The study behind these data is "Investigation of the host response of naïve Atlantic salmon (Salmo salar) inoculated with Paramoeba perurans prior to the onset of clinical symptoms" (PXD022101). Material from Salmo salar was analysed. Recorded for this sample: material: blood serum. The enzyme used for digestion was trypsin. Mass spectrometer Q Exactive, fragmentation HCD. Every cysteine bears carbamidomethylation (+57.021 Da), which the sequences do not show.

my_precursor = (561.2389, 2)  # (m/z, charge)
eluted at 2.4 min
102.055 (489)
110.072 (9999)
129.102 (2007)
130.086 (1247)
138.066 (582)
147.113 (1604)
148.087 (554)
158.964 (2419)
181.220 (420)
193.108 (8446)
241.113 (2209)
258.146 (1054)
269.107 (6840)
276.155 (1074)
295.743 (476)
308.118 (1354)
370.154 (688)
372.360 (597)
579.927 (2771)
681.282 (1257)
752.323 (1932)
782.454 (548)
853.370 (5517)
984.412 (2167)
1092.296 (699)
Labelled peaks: imm E at 102.055; imm H at 110.072; y1-H2O at 129.102; y1-NH3 at 130.086; y1 at 147.113; a2 at 241.113; y2-H2O at 258.146; b2 at 269.107; y2 at 276.155; b3 at 370.154; y6 at 681.282; y7 at 752.323; y8 at 853.370; y9 at 984.412
Call: HMTAGSCTEK
Probability: 0.99
Molecular formula: C43H72N14O17S2
Matched intensity: 67%
Bond coverage: 6 of 9
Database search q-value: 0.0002
Protein's organism: Salmo salar
Order taken from the database: G5-T8